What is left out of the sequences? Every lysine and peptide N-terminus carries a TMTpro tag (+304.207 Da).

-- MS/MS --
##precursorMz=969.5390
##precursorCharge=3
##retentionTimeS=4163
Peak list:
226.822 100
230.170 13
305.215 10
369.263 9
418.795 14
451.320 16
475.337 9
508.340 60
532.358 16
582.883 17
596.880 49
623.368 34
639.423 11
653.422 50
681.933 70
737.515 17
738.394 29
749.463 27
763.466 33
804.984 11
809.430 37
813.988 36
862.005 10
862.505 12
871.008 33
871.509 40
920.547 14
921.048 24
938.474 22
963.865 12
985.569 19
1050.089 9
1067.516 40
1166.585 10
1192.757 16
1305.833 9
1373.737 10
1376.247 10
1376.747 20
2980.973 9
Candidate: KVLNELGYTNVEEADDGK
Confidence in the match: almost certain
Other possibilities: -
Mods: only the fixed ones; Bond coverage: 17 of 17; Neutral mass: 2905.595 Da; Order not shown by the fragments: none
Peak assignments: 451.32 y_1, 508.34 y_2, 623.37 y_3, 738.39 y_4, 809.43 y_5, 938.47 y_6, 1067.52 y_7, 1166.59 y_8, 737.52 b_1, 369.26 b_1²⁺, 418.80 b_2²⁺, 475.34 b_3²⁺, 532.36 b_4²⁺, 1192.76 b_5, 596.88 b_5²⁺, 1305.83 b_6, 653.42 b_6²⁺, 681.93 b_7²⁺, 763.47 b_8²⁺, 813.99 b_9²⁺, 871.01 b_10²⁺, 920.55 b_11²⁺, 804.98 b_9-H2O²⁺, 862.01 b_10-H2O²⁺, 963.87 precursor-NH3³⁺, 305.22 tag ion, 862.51 b_10-H2O²⁺ iso1, 871.51 b_10²⁺ iso1, 921.05 b_11²⁺ iso1

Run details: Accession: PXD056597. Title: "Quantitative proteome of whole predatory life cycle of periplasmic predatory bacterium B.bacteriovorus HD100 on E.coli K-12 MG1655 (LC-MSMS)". Organism of origin: Bdellovibrio bacteriovorus HD100. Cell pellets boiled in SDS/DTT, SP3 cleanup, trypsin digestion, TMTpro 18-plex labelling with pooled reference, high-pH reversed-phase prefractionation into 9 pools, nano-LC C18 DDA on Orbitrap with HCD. Sample details: strain: HD100 and K-12 MG1655; material: cell pellet; genotype: wild type; medium: Ca/HEPES buffer. The sample was digested using trypsin. Acquisition instrument: Orbitrap Fusion Lumos.